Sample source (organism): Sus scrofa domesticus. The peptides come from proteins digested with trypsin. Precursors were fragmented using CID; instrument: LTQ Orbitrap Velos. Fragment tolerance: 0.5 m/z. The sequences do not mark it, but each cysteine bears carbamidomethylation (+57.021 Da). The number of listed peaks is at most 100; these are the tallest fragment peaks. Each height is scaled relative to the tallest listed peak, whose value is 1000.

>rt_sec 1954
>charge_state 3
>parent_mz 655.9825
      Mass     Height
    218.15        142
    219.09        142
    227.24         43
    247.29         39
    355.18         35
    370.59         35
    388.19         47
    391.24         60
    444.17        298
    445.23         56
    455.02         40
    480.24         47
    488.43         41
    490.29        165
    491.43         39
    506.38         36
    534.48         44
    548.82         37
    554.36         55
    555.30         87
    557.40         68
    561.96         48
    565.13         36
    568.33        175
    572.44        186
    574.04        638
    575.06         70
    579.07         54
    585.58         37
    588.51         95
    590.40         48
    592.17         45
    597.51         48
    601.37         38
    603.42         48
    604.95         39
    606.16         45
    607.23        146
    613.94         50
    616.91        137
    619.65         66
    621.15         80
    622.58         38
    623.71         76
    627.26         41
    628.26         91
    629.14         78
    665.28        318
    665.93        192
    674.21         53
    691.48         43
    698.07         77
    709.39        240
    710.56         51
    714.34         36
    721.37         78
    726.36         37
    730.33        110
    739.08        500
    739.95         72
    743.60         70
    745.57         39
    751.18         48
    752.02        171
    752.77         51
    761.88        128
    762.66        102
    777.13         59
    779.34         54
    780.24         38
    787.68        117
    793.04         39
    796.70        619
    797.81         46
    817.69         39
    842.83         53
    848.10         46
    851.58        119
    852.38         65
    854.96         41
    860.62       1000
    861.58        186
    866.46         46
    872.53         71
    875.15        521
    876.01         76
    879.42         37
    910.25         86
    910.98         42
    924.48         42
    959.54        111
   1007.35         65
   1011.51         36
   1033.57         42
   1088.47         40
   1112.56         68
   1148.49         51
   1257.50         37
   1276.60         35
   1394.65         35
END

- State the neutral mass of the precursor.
  Mass (neutral) 1964.926 Da, computed as (m/z − 1.00728) × 3.

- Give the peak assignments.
  218.15 (y2 +AK), 444.17 (y4 +PE), 572.44 (y5 +Q), 709.39 (y6 +H), 872.53 (y7 +Y), 959.54 (y8 +S), 480.24 (y8++), 1088.47 (y9 +E), 588.51 (y10++ +S), 616.91 (y11++ +G), 665.28 (y12++ +P), 739.08 (y13++ +F), 796.70 (y14++ +D), 860.62 (y15++ +K), 574.04 (y15+++), 247.29 (b2 +FV), 490.29 (b4 +KD), 1257.50 (b11), 1394.65 (b12 +H), 761.88 (b13++ +Q), 875.15 (b15++ +PE), 554.36 (y5-H2O), 555.30 (y5-NH3), 851.58 (y15-H2O++), 607.23 (y16+++ or b16+++), 730.33 (y13-NH3++ or y13-H2O++), 910.25 (y16++ or b16++), 445.23 (y4 isotope), 491.43 (b4 isotope), 710.56 (y6 isotope)

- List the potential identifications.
  1. FVKDFPGSESYHQPEAK: 0.99

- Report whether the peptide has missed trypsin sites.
  n = 1; after K3.

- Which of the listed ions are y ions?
  y2, y4, y5, y6, y7, y8, y9, y10, y11, y12, y13, y14 and y15.